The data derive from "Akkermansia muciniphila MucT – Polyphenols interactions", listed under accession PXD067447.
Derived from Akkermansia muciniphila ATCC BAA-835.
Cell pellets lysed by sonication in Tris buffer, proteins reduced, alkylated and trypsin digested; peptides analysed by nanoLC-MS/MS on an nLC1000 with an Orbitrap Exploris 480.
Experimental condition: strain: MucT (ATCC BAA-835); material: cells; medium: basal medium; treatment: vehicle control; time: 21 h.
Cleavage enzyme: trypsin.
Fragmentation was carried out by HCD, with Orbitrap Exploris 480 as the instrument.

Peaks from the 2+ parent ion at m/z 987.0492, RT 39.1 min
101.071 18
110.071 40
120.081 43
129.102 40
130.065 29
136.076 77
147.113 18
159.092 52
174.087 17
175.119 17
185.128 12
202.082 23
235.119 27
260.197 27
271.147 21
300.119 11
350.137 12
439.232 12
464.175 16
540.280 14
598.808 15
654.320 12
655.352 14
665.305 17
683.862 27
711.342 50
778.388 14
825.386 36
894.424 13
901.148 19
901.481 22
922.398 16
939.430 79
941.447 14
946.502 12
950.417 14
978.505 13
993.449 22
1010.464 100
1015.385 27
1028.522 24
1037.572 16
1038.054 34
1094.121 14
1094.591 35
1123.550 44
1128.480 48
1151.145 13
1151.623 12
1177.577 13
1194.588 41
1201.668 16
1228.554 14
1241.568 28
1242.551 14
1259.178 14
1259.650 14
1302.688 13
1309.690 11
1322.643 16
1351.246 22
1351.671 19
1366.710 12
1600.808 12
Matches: unknown
Observed mass: 1972.084 Da